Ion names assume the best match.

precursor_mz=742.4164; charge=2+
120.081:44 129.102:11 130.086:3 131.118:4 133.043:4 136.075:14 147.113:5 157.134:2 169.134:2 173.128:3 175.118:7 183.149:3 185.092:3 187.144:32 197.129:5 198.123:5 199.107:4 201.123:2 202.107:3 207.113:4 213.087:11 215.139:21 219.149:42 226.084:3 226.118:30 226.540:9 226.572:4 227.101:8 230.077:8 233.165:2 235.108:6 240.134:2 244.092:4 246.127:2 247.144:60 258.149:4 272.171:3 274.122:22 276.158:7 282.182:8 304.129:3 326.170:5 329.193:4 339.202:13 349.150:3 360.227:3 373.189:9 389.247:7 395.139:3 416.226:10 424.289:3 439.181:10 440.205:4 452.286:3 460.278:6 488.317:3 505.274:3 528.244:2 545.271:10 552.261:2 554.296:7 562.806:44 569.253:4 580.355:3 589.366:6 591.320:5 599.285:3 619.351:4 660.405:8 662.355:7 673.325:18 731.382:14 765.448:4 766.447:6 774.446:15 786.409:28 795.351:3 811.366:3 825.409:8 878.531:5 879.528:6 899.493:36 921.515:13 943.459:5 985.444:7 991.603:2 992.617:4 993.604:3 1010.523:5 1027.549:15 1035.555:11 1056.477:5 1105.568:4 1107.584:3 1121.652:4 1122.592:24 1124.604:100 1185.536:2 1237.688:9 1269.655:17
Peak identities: 120.081: Imm-F | 175.118: y1+ | 198.123: internal PQ-CO | 219.149: a2+ | 226.118: internal PQ | 247.144: b2+ | 272.171: y2+ | 329.193: y3+ | 339.202: internal LPQ | 360.227: b3+ | 416.226: y4+ | 452.286: internal LPQL | 505.274: y9-H2O++ | 528.244: y5-NH3+ | 545.271: y5+ | 554.296: y10-NH3++ | 562.806: y10++ | 619.351: y11++ | 673.325: y6+ | 786.409: y7+ | 899.493: y8+ | 1010.523: y9-NH3+ | 1027.549: y9+ | 1107.584: y10-NH3+ | 1124.604: y10+ | 1237.688: y11+
Shortlist:
1. VFLPQLLQESGPR, 0.99
PTMs: none; Chemical formula: C68H110N18O19; Calculated mass: 1482.8195 Da; Precursor mass error: -0.8 ppm; Share of listed intensity explained: 51%; From protein: protein-glutamate O-methyltransferase (Ferpe_1382, H9UD63); Taxon: Fervidobacterium pennivorans
Likely interfering peptide: TLFSNFNATVLTR (2+), giving 215.139: b2+ | 389.247: y3+ | 488.317: y4+ | 589.366: y5+ | 660.405: y6+ | 774.446: y7+ | 921.515: y8+ | 1035.555: y9+ | 1122.592: y10+ | 1269.655: y11+

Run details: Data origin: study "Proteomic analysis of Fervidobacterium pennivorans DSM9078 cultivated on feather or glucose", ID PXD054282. Taxonomy: Fervidobacterium pennivorans DSM 9078. Experimental condition: strain: DSM 9078; genome: CP003260. Enzyme: trypsin. The measurements were made on Orbitrap Exploris 480.